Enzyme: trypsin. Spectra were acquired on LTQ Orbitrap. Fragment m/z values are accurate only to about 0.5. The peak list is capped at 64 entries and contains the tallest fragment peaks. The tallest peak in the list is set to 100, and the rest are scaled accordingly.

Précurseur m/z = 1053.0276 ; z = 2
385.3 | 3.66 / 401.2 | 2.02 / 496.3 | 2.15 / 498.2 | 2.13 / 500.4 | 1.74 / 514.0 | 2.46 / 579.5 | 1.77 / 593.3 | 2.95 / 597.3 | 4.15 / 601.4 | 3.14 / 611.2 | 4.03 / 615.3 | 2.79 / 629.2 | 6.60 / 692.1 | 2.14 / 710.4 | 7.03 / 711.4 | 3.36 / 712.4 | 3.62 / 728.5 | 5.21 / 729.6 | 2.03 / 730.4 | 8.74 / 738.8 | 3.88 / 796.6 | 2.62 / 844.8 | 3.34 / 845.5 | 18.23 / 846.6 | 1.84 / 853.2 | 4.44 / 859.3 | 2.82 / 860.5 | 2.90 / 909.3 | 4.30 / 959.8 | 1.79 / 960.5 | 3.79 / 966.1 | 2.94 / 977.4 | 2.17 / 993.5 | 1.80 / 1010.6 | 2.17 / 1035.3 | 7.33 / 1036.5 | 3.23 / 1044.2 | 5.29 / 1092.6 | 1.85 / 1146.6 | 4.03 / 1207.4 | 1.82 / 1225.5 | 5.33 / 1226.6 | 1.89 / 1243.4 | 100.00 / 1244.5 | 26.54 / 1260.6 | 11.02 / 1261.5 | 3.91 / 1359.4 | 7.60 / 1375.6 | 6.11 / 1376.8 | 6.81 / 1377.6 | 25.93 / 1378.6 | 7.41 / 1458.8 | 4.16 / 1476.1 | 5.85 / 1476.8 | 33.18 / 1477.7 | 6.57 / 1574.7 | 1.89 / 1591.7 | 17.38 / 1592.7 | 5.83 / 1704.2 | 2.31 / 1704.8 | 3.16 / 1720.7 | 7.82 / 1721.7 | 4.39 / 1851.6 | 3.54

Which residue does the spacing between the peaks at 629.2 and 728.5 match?
The peaks are 99.3 apart, matching valine (V) with residue mass 99.1.

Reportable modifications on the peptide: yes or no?
Yes, it carries a heavy SILAC label on K8 and a heavy SILAC label on K18.

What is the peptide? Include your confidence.
SSILLDVK[+6.0201]PWDDETDMTK[+6.0201] (prob. 99%)

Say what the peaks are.
385.3 y3, 730.4 y6, 960.5 y8, 1146.6 y9, 1243.4 y10, 1377.6 y11, 1476.8 y12, 738.8 y12++, 1591.7 y13, 796.6 y13++, 1704.8 y14, 966.1 y16++, 401.2 b4, 629.2 b6, 728.5 b7, 1260.6 b11, 1375.6 b12, 1720.7 b15, 712.4 y6-H2O, 1225.5 y10-H2O, 1458.8 y12-H2O, 1574.7 y13-NH3, 496.3 b5-H2O, 611.2 b6-H2O, 710.4 b7-H2O, 845.5 b8-NH3 or y7, 1044.2 precursor-H2O++, 711.4 b7-H2O isotope, 729.6 b7 isotope, 1244.5 y10 isotope, 1261.5 b11 isotope, 1378.6 y11 isotope, 1477.7 y12 isotope, 1592.7 y13 isotope, 1721.7 b15 isotope